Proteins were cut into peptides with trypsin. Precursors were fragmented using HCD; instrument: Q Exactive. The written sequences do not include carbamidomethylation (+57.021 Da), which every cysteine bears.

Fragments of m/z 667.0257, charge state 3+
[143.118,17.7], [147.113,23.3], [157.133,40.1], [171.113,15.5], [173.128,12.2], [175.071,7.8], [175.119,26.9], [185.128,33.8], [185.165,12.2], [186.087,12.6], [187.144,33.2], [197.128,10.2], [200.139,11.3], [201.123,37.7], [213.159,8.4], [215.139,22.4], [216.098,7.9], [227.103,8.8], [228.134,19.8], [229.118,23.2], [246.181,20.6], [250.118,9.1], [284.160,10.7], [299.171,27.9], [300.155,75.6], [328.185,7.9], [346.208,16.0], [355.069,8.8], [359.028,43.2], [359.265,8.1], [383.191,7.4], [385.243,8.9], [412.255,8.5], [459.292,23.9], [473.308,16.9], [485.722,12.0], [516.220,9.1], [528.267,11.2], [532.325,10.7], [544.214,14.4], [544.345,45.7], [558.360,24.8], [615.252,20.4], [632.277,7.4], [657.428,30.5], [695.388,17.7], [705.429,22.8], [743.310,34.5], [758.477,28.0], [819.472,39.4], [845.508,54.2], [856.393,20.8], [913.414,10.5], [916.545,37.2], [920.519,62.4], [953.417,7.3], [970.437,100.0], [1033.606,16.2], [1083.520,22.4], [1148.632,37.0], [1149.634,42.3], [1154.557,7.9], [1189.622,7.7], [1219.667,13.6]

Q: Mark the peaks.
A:
  147.113 y1
  246.181 y2
  359.265 y3
  473.308 y4
  544.345 y5
  657.428 y6
  758.477 y7
  845.508 y8
  916.545 y9
  544.214 b5
  615.252 b6
  743.310 b7
  856.393 b8
  913.414 b9
  970.437 b10
  485.722 b10++
  1083.520 b11
  1154.557 b12
  953.417 b10-NH3
  175.071 a2
  516.220 a5
  228.134 int(LGG)
  299.171 int(QLG)
  412.255 int(LANI)

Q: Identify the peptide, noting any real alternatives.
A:
- DSFGHAQLGGLASTLANIVK, probability 99%

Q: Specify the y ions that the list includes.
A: y1, y2, y3, y4, y5, y6, y7, y8 and y9.

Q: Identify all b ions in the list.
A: b5, b6, b7, b8, b9, b10, b11 and b12.

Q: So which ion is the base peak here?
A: You are looking at b10 at m/z 970.437, which corresponds to the first 10 residues (DSFGHAQLGG), charge 1+.